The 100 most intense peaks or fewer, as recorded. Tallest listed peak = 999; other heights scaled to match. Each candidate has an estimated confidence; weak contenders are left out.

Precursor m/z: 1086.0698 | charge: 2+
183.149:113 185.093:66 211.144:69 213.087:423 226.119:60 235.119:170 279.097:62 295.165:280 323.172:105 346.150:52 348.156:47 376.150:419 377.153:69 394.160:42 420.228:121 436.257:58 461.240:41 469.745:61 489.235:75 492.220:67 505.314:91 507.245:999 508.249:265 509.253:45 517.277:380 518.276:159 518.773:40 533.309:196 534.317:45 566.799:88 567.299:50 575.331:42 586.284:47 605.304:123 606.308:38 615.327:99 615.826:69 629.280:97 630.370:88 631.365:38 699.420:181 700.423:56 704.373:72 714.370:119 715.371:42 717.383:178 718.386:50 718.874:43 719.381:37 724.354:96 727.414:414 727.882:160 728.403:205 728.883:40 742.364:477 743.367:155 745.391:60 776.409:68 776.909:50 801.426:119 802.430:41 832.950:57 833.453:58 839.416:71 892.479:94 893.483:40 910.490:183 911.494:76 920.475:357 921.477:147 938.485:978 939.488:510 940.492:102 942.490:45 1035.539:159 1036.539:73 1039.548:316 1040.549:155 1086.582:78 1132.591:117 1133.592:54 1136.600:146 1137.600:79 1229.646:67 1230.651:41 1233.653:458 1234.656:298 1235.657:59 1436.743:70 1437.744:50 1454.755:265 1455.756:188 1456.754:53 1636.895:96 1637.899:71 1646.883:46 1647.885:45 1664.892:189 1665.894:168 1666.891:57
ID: HPEGAHLPVPPPPQPIPDYI
Conf.: 0.99
PTMs: none | Error: +1.8 ppm | Explained intensity: 87% | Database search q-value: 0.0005 | Residues the ladder does not order: H1-P2, E3-A5, P13-Q14, P17-D18, Y19-I20
Matched peaks: [(183.149, "internal LP-CO"), (185.093, "internal PD-CO"), (211.144, "internal LP"), (213.087, "internal PD"), (226.119, "internal PQ"), (235.119, "b2"), (279.097, "internal DY"), (295.165, "y2"), (323.172, "internal PPQ"), (346.150, "b3-H2O"), (376.150, "internal PDY"), (377.153, "internal PDY 13C"), (420.228, "internal PPPQ"), (436.257, "internal PQPI"), (489.235, "y4-H2O"), (492.220, "b5"), (507.245, "y4"), (508.249, "y4 13C"), (509.253, "y4 13C2"), (517.277, "internal PPPPQ"), (518.276, "internal PPPPQ 13C"), (533.309, "internal PPQPI"), (534.317, "internal PPQPI 13C"), (566.799, "b11²⁺"), (567.299, "b11²⁺ 13C"), (586.284, "internal PIPDY"), (605.304, "internal PEGAHL"), (606.308, "internal PEGAHL 13C"), (615.327, "b12²⁺"), (615.826, "b12²⁺ 13C"), (629.280, "b6"), (714.370, "a7"), (715.371, "a7 13C"), (717.383, "y6"), (718.386, "y6 13C"), (718.874, "b14-H2O²⁺"), (719.381, "b14-H2O²⁺ 13C"), (724.354, "b7-H2O"), (727.882, "b14²⁺"), (742.364, "b7"), (743.367, "b7 13C"), (776.409, "b15²⁺"), (776.909, "b15²⁺ 13C"), (832.950, "b16²⁺"), (833.453, "b16²⁺ 13C"), (839.416, "b8"), (910.490, "a9"), (911.494, "a9 13C"), (920.475, "b9-H2O"), (921.477, "b9-H2O 13C"), (938.485, "b9"), (939.488, "b9 13C"), (940.492, "b9 13C2"), (942.490, "y8"), (1035.539, "b10"), (1036.539, "b10 13C"), (1039.548, "y9"), (1040.549, "y9 13C"), (1132.591, "b11"), (1133.592, "b11 13C"), (1136.600, "y10"), (1137.600, "y10 13C"), (1229.646, "b12"), (1230.651, "b12 13C"), (1233.653, "y11"), (1234.656, "y11 13C"), (1235.657, "y11 13C2"), (1436.743, "b14-H2O"), (1437.744, "b14-H2O 13C"), (1454.755, "b14"), (1455.756, "b14 13C"), (1456.754, "b14 13C2"), (1636.895, "a16"), (1637.899, "a16 13C"), (1646.883, "b16-H2O"), (1647.885, "b16-H2O 13C"), (1664.892, "b16"), (1665.894, "b16 13C"), (1666.891, "b16 13C2")]

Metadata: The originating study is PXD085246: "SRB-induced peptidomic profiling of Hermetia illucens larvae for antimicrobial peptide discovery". Sample species: Hermetia illucens. The sample: material: whole larvae; time: fifth-instar larvae, 24 h after challenge; treatment: untreated control; extract: 8 M urea lysate, ultrafiltration filtrate (peptides). No protease step here; the peptides were measured undigested. Fragment spectra were generated by HCD and measured on Q Exactive HF-X.